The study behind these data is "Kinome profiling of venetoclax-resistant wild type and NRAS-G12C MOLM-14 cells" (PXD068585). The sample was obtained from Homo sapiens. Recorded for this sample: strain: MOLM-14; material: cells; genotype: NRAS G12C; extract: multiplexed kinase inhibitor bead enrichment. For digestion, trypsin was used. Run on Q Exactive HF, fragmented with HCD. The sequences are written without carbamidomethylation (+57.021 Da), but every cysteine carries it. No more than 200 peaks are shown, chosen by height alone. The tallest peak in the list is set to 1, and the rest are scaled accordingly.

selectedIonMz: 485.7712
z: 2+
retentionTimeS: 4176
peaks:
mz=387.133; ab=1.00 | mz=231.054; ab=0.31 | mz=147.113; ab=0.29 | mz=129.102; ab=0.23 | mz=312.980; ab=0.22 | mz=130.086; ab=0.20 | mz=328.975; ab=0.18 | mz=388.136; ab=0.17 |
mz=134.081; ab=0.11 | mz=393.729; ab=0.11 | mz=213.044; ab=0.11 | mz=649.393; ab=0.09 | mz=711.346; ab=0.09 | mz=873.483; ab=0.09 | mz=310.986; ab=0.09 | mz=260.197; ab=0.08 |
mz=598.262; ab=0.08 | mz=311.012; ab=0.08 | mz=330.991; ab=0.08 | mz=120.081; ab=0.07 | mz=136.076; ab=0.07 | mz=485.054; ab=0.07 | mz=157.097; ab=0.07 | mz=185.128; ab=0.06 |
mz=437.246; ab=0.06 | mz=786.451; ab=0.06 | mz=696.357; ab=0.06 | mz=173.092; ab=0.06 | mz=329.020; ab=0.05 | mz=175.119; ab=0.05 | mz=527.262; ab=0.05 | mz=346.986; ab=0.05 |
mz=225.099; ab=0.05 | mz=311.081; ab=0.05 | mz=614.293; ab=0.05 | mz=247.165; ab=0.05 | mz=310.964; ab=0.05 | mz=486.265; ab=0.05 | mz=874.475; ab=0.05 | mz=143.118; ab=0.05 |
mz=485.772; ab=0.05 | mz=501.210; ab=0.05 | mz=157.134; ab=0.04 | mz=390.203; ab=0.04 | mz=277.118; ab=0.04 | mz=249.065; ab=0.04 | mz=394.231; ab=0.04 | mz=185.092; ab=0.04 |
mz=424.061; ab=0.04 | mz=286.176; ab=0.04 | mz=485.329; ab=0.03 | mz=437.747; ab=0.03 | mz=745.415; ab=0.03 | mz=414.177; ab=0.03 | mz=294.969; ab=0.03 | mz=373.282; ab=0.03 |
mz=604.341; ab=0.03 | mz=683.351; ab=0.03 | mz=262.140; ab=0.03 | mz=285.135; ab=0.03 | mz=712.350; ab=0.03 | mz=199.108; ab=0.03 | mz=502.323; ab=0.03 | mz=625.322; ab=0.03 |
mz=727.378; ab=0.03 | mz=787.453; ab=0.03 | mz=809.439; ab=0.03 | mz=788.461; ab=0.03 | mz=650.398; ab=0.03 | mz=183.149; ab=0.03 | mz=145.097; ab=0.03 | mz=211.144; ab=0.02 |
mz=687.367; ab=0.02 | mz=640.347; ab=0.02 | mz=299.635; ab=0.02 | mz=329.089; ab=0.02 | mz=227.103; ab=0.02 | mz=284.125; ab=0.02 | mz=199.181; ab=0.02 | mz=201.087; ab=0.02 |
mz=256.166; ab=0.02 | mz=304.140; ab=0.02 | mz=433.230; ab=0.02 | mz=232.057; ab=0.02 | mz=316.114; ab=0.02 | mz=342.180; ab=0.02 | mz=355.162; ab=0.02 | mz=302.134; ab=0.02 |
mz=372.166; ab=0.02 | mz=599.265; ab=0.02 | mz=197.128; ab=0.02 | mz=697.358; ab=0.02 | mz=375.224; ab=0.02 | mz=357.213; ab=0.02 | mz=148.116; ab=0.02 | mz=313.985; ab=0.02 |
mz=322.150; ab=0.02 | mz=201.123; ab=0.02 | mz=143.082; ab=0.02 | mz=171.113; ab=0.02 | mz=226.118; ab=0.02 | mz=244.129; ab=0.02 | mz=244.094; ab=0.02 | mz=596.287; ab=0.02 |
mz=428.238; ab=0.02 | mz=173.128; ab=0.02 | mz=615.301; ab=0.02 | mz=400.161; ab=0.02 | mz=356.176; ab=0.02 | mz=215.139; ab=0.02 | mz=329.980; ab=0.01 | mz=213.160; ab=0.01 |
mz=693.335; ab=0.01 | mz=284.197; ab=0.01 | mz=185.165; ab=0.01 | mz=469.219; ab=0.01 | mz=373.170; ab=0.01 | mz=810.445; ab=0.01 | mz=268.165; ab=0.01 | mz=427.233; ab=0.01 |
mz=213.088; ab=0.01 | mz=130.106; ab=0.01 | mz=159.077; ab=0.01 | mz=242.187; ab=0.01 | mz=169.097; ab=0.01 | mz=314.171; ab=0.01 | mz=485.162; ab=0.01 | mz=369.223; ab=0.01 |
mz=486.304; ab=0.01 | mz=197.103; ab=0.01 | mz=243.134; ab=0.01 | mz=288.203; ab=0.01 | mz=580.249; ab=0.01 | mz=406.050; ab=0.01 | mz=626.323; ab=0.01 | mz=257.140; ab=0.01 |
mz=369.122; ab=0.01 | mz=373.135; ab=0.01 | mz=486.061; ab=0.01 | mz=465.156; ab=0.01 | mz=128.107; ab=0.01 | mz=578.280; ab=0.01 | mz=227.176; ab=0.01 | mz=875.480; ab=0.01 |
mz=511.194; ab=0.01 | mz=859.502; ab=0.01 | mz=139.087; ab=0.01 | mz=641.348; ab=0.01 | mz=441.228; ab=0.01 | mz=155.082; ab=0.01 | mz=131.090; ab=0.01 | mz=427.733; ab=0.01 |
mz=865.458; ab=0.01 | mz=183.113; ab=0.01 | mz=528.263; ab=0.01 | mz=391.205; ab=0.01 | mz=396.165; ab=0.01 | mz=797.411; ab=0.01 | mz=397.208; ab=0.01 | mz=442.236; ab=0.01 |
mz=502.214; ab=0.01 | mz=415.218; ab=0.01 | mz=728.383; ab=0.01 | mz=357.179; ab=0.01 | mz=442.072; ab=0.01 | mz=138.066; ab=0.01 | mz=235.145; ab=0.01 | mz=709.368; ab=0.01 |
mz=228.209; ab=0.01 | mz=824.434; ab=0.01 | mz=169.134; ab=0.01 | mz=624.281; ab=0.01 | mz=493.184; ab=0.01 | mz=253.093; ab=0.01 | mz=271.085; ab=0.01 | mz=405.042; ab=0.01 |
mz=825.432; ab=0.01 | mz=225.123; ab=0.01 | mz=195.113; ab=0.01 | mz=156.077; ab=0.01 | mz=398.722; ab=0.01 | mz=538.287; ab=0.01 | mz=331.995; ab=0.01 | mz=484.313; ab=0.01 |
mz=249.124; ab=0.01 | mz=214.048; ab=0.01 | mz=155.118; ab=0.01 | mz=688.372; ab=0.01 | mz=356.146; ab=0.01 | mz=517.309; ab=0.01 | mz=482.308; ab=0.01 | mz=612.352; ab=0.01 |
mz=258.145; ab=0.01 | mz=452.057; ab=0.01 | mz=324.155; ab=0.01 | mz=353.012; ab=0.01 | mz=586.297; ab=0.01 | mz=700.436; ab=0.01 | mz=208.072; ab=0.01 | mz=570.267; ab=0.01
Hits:
- PSHFELLK - 99%
Elemental formula: C46H71N11O12 | Calculated monoisotopic mass: 969.5284 Da | Precursor error: -0.5 ppm | Share of listed intensity explained: 31% | Cleavages seen: 7 of 7 | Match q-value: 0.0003 | Source protein: Ribosomal protein S6 kinase alpha-1 (RPS6KA1, Q15418) | Location: 59-66 | Taxon: Homo sapiens | Precursor neutral mass: 969.528 Da | Termini: one end was not made by the enzyme
Fragment ions: 147.11 -> y1 | 260.20 -> y2 | 373.28 -> y3 | 502.32 -> y4 | 649.39 -> y5 | 786.45 -> y6 | 393.73 -> y6^2 | 873.48 -> y7 | 437.25 -> y7^2 | 185.09 -> b2 | 322.15 -> b3 | 469.22 -> b4 | 598.26 -> b5 | 299.64 -> b5^2 | 711.35 -> b6 | 356.18 -> b6^2 | 824.43 -> b7 | 129.10 -> y1-18 | 130.09 -> y1-17 | 242.19 -> y2-18 | 484.31 -> y4-18 | 428.24 -> y7-18^2 | 304.14 -> b3-18 | 580.25 -> b5-18 | 693.34 -> b6-18 | 157.10 -> a2 | 570.27 -> a5 | 683.35 -> a6 | 485.77 -> prec^2 | 372.17 -> internal SHF | 390.20 -> internal FEL | 396.17 -> internal HFE-18 | 414.18 -> internal HFE | 501.21 -> internal SHFE | 527.26 -> internal HFEL | 120.08 -> F immonium | 130.11 -> y1-18 iso1 | 131.09 -> y1-17 iso1 | 148.12 -> y1 iso1 | 391.21 -> internal FEL iso1 | 394.23 -> y6^2 iso1 | 437.75 -> y7^2 iso1 | 502.21 -> internal SHFE iso1 | 528.26 -> internal HFEL iso1 | 599.27 -> b5 iso1 | 650.40 -> y5 iso1 | 712.35 -> b6 iso1 | 787.45 -> y6 iso1 | 788.46 -> y6 iso2 | 825.43 -> b7 iso1